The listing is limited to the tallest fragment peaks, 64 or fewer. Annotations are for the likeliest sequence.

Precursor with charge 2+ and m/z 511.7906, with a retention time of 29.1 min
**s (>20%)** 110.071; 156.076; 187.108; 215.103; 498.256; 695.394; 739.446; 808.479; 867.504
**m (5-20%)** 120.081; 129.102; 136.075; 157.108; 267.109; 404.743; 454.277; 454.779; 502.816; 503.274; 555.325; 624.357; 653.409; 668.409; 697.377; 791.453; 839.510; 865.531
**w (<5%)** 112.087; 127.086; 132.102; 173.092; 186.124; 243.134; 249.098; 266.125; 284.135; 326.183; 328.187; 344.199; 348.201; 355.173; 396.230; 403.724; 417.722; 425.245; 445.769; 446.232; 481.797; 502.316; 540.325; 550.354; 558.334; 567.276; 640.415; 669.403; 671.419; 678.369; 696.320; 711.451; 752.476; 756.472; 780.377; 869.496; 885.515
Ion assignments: 156.076 is y1 | 284.135 is y2 | 355.173 is y3 | 624.357 is y5 | 695.394 is y6 | 348.201 is y6++ | 808.479 is y7 | 404.743 is y7++ | 454.277 is y8++ | 215.103 is b2 | 328.187 is b3 | 555.325 is b5 | 668.409 is b6 | 739.446 is b7 | 867.504 is b8 | 266.125 is y2-H2O | 267.109 is y2-NH3 | 678.369 is y6-NH3 | 791.453 is y7-NH3 | 396.230 is y7-NH3++ | 445.769 is y8-NH3++ | 187.108 is a2 | 640.415 is a6 | 711.451 is a7 | 839.510 is a8 | 503.274 is precursor-NH3++ | 110.071 is immonium H | 112.087 is immonium R-NH3
Potential peptides:
1. DVIARIAQH [secure, 99%]
Modifications: none
Chemical formula: C44H75N15O13
Theoretical neutral mass: 1021.5669 Da
Precursor mass error: -0.2 ppm
Protein: Atos homolog protein A (ATOSA, Q32MH5)
Position in protein: 484-492
Measured neutral mass: 1021.567 Da
Order taken from the database: none

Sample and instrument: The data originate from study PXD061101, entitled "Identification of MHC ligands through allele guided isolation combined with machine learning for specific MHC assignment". Sample origin: Homo sapiens. Experimental condition: strain: LP-1; material: cell line MHC class I immunopeptides; extract: 35% acetonitrile C18 elution. The peptides were not produced by a protease digestion step. The fragmentation method was HCD, and the measurements were made on Q Exactive.